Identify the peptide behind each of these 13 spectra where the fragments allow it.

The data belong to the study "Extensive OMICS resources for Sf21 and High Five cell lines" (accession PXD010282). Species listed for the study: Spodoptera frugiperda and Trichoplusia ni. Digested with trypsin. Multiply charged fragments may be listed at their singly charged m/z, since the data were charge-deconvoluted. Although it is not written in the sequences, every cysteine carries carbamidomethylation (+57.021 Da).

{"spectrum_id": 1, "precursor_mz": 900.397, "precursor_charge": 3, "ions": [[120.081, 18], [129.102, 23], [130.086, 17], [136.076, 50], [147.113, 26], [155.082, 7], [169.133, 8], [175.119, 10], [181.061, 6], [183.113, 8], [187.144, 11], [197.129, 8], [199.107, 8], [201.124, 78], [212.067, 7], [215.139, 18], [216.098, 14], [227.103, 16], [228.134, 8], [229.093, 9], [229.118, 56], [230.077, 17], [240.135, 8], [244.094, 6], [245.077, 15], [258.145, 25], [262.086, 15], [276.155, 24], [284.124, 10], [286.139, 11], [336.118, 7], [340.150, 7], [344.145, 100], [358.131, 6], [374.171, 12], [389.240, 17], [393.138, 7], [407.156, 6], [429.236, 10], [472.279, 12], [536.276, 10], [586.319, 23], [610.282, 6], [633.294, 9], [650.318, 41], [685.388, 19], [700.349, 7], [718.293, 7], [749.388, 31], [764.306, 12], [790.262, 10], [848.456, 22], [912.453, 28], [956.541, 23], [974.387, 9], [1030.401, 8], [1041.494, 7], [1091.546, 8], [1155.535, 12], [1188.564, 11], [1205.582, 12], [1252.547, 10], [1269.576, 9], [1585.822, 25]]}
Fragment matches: 147.113 y1+; 276.155 y2+; 389.240 y3+; 536.276 y4+; 650.318 y5+; 749.388 y6+; 912.453 y7+; 1041.494 y8+; 1155.535 y9+; 1269.576 y10+; 229.118 b2+; 344.145 b3+; 764.306 b7+; 129.102 y1-H2O+; 130.086 y1-NH3+; 258.145 y2-H2O+; 472.279 y4-CH4SO+; 586.319 y5-CH4SO+; 633.294 y5-NH3+; 685.388 y6-CH4SO+; 848.456 y7-CH4SO+; 1205.582 y10-CH4SO+; 1252.547 y10-NH3+; 201.124 a2+; 155.082 GP internal; 216.098 NE-CO internal; 228.134 LN internal; 229.093 NN internal; 244.094 NE internal; 245.077 ED internal; 262.086 NM[Oxidation] internal; 286.139 DLG internal; 336.118 GYD internal; 407.156 NEY internal; 120.081 imm(F); 136.076 imm(Y)
Candidate: VEDLGPEFGYDALNNEYVNM[Oxidation]IEK with an aluminium ion in place of three protons (+23.958 Da) (unlocalised)
Conf.: fairly high

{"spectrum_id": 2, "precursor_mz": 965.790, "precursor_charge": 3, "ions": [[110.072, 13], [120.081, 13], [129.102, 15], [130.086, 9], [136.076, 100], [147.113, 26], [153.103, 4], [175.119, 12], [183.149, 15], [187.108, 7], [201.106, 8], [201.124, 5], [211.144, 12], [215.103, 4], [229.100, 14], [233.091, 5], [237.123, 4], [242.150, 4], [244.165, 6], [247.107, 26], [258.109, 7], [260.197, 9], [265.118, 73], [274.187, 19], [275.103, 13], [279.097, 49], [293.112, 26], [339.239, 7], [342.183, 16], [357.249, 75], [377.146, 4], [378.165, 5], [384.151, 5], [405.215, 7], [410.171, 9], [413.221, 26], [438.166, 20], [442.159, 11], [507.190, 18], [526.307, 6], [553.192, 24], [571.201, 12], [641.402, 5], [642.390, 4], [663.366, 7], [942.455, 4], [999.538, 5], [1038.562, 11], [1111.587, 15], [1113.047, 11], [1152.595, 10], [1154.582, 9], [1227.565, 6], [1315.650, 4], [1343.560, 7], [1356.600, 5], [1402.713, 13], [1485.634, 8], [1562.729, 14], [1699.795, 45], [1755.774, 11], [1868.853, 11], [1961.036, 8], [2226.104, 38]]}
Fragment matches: 147.113 y1+; 260.197 y2+; 357.249 y3+; 641.402 y6+; 1402.713 y13+; 1562.729 y14+; 1699.795 y15+; 942.455 y17++; 1113.047 y20++; 293.112 b2+; 571.201 b4+; 129.102 y1-H2O+; 130.086 y1-NH3+; 339.239 y3-H2O+; 275.103 b2-H2O+; 438.166 b3-H2O+; 553.192 b4-H2O+; 265.118 a2+; 183.149 LP-CO internal; 187.108 DV-CO internal; 201.106 PM-CO internal; 211.144 LP internal; 215.103 DV internal; 229.100 PM internal; 279.097 YD internal; 342.183 PML internal; 378.165 YDV internal; 413.221 PMLA internal; 442.159 YYD internal; 526.307 PMLAI internal; 663.366 PMLAIH internal; 110.072 imm(H); 136.076 imm(Y)
Candidate: EYYDVPMLAIHCSTTDEEVNGLPLK as its M+1 isotope
Conf.: high
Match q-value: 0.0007

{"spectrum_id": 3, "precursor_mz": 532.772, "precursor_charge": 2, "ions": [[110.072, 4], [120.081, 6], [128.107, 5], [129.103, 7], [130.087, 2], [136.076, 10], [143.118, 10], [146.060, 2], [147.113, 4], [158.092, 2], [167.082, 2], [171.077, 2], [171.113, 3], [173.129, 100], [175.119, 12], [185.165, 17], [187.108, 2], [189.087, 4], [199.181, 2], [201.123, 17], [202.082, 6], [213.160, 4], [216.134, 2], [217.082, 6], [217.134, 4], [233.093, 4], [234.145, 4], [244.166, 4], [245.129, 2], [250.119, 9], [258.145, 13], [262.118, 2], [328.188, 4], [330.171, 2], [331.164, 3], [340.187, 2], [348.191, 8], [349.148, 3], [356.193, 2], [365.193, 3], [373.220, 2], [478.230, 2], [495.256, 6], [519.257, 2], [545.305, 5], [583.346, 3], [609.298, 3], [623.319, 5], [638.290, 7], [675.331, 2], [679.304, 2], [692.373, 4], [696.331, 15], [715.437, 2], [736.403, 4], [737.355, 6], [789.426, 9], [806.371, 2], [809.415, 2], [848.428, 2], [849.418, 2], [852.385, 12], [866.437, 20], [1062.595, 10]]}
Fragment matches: 175.119 y1+; 365.193 y2+; 638.290 y5+; 737.355 y6+; 852.385 y7+; 213.160 b2+; 328.188 b3+; 158.092 y1-NH3+; 185.165 a2+
Candidate: VIDVGSEW[Trp->Kynurenin]R
Conf.: medium

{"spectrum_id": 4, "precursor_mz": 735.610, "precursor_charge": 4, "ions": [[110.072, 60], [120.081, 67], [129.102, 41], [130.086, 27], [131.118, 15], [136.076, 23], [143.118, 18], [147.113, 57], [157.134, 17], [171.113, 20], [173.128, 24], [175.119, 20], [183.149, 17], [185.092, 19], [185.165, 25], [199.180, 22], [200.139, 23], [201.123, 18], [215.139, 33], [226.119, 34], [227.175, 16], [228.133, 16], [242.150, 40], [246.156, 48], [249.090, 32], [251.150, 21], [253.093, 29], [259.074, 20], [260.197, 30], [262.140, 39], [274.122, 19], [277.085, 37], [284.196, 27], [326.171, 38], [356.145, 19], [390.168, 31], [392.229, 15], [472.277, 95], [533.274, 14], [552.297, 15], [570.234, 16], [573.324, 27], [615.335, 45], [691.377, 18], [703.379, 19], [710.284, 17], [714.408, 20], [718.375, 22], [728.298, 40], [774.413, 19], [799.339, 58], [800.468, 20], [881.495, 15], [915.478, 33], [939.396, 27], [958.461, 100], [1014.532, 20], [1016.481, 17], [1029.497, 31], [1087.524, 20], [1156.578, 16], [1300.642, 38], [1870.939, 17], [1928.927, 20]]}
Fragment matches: 147.113 y1+; 262.140 y2+; 472.277 y4+; 573.324 y5+; 915.478 y9+; 253.093 b2+; 570.234 b5+; 728.298 b7+; 799.339 b8+; 129.102 y1-H2O+; 130.086 y1-NH3+; 939.396 b10-H2O+; 228.133 GGL internal; 326.171 PID internal; 110.072 imm(H)
Candidate: DHGM[Oxidation]LSAAASLGMIHLWDVDGGLTPIDK as its M+3 isotope
Conf.: fairly high
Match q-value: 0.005

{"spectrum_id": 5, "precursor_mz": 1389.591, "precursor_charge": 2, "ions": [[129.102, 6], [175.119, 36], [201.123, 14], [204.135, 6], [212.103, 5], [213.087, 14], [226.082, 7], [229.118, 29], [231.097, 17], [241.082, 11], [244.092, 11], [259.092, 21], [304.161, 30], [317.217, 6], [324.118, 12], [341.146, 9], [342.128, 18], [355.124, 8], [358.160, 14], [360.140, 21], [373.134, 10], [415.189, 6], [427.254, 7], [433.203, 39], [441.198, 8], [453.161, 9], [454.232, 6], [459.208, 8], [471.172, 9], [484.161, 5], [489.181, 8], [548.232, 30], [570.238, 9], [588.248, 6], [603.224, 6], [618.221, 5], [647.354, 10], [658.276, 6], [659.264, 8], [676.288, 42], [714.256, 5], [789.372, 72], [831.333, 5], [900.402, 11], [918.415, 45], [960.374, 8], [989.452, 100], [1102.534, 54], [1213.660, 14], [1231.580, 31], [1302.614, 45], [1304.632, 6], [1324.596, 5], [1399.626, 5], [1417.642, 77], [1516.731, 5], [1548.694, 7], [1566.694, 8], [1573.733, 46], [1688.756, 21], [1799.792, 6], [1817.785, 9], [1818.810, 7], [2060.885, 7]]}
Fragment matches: 175.119 y1+; 304.161 y2+; 433.203 y3+; 548.232 y4+; 676.288 y5+; 789.372 y6+; 918.415 y7+; 989.452 y8+; 1102.534 y9+; 1231.580 y10+; 1302.614 y11+; 1417.642 y12+; 1573.733 y14+; 1688.756 y15+; 1817.785 y16+; 2060.885 y18+; 229.118 b2+; 358.160 b3+; 459.208 b4+; 588.248 b5+; 831.333 b7+; 960.374 b8+; 415.189 y3-H2O+; 658.276 y5-H2O+; 659.264 y5-NH3+; 900.402 y7-H2O+; 1399.626 y12-H2O+; 1799.792 y16-H2O+; 441.198 b4-H2O+; 570.238 b5-H2O+; 201.123 a2+; 213.087 ET-H2O internal; 226.082 EN-H2O internal; 231.097 ET internal; 241.082 EE-H2O internal; 244.092 EN internal; 259.092 EE internal; 342.128 EET-H2O internal; 355.124 EEN-H2O internal; 360.140 EET internal; 373.134 EEN internal; 427.254 IAEL internal; 489.181 EETE internal
Candidate: VEETEENEEDGVDAEIAELQDEER as its M+1 isotope
Conf.: high
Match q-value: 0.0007; Protein's organism: Spodoptera frugiperda

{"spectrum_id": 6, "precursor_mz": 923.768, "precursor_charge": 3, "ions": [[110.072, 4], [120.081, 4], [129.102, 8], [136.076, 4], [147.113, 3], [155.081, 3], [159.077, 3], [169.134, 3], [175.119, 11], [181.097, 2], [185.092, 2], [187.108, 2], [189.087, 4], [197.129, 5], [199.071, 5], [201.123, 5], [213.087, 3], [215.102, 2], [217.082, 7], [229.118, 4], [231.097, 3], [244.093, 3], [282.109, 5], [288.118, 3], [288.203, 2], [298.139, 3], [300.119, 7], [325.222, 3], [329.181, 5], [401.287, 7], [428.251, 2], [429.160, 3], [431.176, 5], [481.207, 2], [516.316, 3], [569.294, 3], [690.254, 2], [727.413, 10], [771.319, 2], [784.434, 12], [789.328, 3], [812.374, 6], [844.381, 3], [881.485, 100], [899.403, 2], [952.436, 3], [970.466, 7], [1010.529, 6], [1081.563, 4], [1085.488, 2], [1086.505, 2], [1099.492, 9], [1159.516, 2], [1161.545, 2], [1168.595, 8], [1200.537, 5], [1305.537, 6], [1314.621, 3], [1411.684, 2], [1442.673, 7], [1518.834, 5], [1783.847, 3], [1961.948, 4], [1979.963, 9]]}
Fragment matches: 175.119 y1+; 288.203 y2+; 401.287 y3+; 516.316 y4+; 727.413 y6+; 784.434 y7+; 881.485 y8+; 1010.529 y9+; 1081.563 y10+; 1168.595 y11+; 1411.684 y13+; 1783.847 y16+; 1979.963 y18+; 217.082 b2+; 690.254 b7+; 789.328 b8+; 1961.948 y18-H2O+; 199.071 b2-H2O+; 300.119 b3-H2O+; 429.160 b4-H2O+; 771.319 b8-H2O+; 189.087 a2+; 155.081 PG internal; 159.077 SA internal; 169.134 VP-CO internal; 187.108 DV-CO internal; 197.129 VP internal; 201.123 DI-CO internal; 213.087 TE-H2O internal; 215.102 DV internal; 229.118 DI internal; 231.097 TE internal; 244.093 NE internal; 288.118 TEG internal; 298.139 AEP internal; 325.222 PVK internal; 481.207 PGPND internal; 569.294 PVKEN[Deamidated] internal
Candidate: DTTEGADVPVKEN[Deamidated]NESAEPGPNDIIR as its M+1 isotope
Conf.: medium
Close rivals: DTTEGADVPVKENN[Deamidated]ESAEPGPNDIIR as its M+1 isotope (very low)

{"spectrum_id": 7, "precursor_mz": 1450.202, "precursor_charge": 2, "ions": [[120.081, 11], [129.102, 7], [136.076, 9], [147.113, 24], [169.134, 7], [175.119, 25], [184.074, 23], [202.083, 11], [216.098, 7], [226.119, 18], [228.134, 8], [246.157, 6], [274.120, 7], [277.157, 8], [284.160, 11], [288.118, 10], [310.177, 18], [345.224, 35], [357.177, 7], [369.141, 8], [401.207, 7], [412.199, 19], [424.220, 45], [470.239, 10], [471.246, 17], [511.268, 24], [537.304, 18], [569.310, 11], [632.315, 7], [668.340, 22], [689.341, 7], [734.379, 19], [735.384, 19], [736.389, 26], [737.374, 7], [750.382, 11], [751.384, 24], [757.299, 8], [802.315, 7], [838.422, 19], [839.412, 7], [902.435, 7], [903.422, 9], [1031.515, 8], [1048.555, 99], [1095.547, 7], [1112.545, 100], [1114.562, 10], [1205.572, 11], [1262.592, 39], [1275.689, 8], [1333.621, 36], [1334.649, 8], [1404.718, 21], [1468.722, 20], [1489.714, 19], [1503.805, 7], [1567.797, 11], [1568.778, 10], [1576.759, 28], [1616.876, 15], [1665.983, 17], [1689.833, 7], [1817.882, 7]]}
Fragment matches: 147.113 y1+; 310.177 y2+; 424.220 y3+; 537.304 y4+; 668.340 y5+; 1112.545 y9+; 1468.722 y12+; 1567.797 y13+; 1048.555 y18++; 802.315 b8+; 129.102 y1-H2O+; 751.384 y6-CH4SO+; 1404.718 y12-CH4SO+; 1616.876 y14-CH4SO+; 357.177 ENL internal; 689.341 PLSM[Oxidation]ML internal; 136.076 imm(Y)
Candidate: GESNEDGLSNTLLVENLPLSM[Oxidation]MLNYK as its M+2 isotope
Conf.: fairly high
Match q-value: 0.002; Protein's organism: Spodoptera frugiperda

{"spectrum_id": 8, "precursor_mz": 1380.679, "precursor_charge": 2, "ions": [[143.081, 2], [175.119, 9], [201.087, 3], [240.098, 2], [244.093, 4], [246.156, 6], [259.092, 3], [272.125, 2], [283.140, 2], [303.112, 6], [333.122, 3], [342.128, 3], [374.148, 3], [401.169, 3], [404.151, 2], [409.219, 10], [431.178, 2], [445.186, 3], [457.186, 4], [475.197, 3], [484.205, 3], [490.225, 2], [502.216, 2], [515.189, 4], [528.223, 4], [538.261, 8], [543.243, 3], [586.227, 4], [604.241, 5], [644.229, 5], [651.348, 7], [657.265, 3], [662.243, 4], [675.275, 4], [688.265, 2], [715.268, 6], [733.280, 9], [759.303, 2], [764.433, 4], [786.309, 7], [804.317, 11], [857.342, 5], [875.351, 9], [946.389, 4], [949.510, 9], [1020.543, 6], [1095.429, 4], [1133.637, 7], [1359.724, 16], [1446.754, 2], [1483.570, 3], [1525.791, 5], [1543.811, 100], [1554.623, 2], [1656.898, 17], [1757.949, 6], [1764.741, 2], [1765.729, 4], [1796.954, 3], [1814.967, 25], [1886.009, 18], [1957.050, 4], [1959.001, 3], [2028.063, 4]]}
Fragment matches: 175.119 y1+; 246.156 y2+; 409.219 y3+; 538.261 y4+; 651.348 y5+; 764.433 y6+; 949.510 y8+; 1020.543 y9+; 1133.637 y10+; 1359.724 y12+; 1446.754 y13+; 1543.811 y14+; 1656.898 y15+; 1757.949 y16+; 1814.967 y17+; 1886.009 y18+; 1957.050 y19+; 2028.063 y20+; 143.081 b2+; 272.125 b3+; 401.169 b4+; 502.216 b5+; 662.243 b6+; 733.280 b7+; 804.317 b8+; 875.351 b9+; 946.389 b10+; 1525.791 y14-H2O+; 1796.954 y17-H2O+; 484.205 b5-H2O+; 644.229 b6-H2O+; 715.268 b7-H2O+; 786.309 b8-H2O+; 857.342 b9-H2O+; 201.087 AE internal; 259.092 EE internal; 303.112 CAA internal; 333.122 TCA internal; 374.148 CAAA internal; 431.178 AEET internal
Candidate: AAEETCAAAAGTLPSPELAGQIIEYAR
Conf.: high
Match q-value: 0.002; Protein's organism: Spodoptera frugiperda

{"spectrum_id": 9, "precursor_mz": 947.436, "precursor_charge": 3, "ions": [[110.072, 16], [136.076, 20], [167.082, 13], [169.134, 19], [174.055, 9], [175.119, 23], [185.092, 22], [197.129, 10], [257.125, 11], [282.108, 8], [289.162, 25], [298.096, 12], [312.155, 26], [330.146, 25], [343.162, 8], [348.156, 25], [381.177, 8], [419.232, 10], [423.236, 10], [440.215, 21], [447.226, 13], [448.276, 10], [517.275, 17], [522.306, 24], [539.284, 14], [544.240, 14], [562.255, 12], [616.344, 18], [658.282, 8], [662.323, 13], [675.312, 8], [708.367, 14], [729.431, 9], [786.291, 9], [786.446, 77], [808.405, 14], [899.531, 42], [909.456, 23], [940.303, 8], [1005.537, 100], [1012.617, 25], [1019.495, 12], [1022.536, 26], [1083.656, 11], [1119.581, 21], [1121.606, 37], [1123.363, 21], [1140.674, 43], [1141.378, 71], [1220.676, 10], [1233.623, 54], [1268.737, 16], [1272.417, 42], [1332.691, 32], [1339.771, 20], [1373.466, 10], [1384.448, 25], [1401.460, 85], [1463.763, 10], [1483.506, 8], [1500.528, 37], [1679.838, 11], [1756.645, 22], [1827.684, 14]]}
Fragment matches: 175.119 y1+; 289.162 y2+; 517.275 y4+; 616.344 y5+; 729.431 y6+; 786.446 y7+; 899.531 y8+; 1012.617 y9+; 1083.656 y10+; 1140.674 y11+; 1268.737 y12+; 1339.771 y13+; 298.096 b2+; 940.303 b7+; 1141.378 b9+; 1272.417 b10+; 1401.460 b11+; 1500.528 b12+; 786.291 b13++; 1756.645 b15+; 1827.684 b16+; 1123.363 b9-H2O+; 1384.448 b11-NH3+; 1483.506 b12-NH3+; 1373.466 a11+; 257.125 AQG internal; 343.162 VEN internal; 110.072 imm(H)
Candidate: HCHEESCSNMEVAQGALLGLVVENR as its M+1 isotope
Conf.: high
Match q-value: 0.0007

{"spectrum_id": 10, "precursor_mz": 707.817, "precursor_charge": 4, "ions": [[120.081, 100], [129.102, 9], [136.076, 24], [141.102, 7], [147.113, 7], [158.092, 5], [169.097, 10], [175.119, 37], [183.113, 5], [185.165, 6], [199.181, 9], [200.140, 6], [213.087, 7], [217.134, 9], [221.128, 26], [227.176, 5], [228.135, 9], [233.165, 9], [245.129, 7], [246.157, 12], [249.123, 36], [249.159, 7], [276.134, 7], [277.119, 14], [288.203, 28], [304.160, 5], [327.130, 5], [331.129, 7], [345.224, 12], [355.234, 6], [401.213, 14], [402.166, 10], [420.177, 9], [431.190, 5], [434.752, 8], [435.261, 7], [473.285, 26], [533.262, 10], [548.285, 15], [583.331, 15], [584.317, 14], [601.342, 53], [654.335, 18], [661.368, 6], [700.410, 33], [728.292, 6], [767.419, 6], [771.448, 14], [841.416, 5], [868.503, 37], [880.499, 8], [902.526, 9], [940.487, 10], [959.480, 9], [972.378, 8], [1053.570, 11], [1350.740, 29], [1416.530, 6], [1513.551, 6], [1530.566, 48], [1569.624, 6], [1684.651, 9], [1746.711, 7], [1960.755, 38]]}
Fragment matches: 175.119 y1+; 246.157 y2+; 345.224 y3+; 473.285 y4+; 601.342 y5+; 700.410 y6+; 771.448 y7+; 868.503 y8+; 434.752 y8++; 277.119 b2+; 1416.530 b12+; 1530.566 b13+; 1960.755 b17+; 158.092 y1-NH3+; 584.317 y5-NH3+; 1513.551 b13-NH3+; 249.123 a2+; 141.102 PA-CO internal; 169.097 PA internal; 200.140 VQ-CO internal; 213.087 DP internal; 217.134 PF-CO internal; 228.135 VQ internal; 245.129 PF internal; 327.130 DNP internal; 431.190 PFAD internal; 120.081 imm(F)
Candidate: FEDNPFSDPTIDNPFADPAVQQVAR plus a calcium ion in place of two protons (+37.947 Da), site not determined
Conf.: low

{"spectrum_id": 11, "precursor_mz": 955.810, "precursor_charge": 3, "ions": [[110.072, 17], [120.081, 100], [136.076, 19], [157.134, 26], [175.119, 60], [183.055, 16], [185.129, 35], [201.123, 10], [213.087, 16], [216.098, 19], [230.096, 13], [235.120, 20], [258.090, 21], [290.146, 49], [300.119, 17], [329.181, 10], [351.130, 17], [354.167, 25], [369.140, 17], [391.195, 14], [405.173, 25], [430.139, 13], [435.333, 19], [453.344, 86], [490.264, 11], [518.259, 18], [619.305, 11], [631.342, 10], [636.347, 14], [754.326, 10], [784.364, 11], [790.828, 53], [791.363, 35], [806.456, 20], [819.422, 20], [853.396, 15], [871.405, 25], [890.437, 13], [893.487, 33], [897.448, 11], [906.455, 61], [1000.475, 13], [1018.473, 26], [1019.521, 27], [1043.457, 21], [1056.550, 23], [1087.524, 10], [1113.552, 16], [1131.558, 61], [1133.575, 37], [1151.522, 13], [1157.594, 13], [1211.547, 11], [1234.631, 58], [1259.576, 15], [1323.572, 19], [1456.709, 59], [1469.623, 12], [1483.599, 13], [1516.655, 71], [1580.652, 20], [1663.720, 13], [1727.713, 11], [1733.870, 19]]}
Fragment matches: 175.119 y1+; 391.195 y3+; 490.264 y4+; 619.305 y5+; 819.422 y7+; 906.455 y8+; 1133.575 y10+; 1234.631 y11+; 1733.870 y16+; 235.120 b2+; 871.405 b8+; 1018.473 b9+; 1131.558 b10+; 354.167 b3-H2O+; 754.326 b7-H2O+; 853.396 b8-H2O+; 1000.475 b9-H2O+; 1113.552 b10-H2O+; 201.123 SI internal; 213.087 PD internal; 216.098 TN internal; 300.119 PDS internal; 329.181 ITN internal; 110.072 imm(H); 120.081 imm(F)
Candidate: HPHPESSVFLPDSSITNLSSLEVSER as its M+1 isotope
Conf.: high
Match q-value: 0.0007

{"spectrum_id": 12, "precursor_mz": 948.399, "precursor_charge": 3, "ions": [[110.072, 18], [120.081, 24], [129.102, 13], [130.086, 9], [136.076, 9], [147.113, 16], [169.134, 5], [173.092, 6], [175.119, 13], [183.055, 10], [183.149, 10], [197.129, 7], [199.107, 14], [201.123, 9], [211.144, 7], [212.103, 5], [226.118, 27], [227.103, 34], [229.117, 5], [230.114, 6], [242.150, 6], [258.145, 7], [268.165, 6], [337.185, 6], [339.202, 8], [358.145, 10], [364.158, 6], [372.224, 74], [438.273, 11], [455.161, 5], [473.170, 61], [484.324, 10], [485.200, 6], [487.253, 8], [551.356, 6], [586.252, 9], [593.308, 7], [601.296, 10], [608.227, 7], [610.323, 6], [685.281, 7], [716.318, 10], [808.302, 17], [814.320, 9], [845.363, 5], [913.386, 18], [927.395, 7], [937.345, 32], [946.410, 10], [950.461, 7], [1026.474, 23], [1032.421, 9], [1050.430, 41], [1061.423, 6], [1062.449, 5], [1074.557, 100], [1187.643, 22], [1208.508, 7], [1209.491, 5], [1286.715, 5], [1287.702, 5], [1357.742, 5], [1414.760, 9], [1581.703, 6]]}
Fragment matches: -
Candidate: none found

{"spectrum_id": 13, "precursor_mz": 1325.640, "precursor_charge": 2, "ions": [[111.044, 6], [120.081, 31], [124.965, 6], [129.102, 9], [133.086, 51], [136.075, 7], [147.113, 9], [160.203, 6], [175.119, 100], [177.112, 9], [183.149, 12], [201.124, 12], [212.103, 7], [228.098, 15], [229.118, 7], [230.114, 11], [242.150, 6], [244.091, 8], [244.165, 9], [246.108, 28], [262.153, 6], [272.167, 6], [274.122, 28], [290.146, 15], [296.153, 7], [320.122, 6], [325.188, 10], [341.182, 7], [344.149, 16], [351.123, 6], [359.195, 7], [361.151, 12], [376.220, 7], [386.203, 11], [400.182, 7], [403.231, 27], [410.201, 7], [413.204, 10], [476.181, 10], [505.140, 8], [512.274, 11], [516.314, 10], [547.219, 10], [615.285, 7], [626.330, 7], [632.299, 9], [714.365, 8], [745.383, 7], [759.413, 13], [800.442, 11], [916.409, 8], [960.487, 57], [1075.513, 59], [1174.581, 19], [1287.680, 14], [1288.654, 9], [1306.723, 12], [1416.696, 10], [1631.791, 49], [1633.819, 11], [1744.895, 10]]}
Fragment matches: 175.119 y1+; 290.146 y2+; 403.231 y3+; 516.314 y4+; 759.413 y6+; 960.487 y8+; 1075.513 y9+; 1174.581 y10+; 1287.680 y11+; 1416.696 y12+; 1631.791 y14+; 1744.895 y15+; 246.108 b3+; 359.195 b4+; 632.299 b6+; 386.203 y3-NH3+; 228.098 b3-H2O+; 341.182 b4-H2O+; 201.124 LS internal; 229.118 LD internal; 274.122 LC internal; 361.151 CLS internal; 476.181 CLSD internal
Candidate: SSALCLSDAISQELVDNSGWILDR as its M+1 isotope
Conf.: high
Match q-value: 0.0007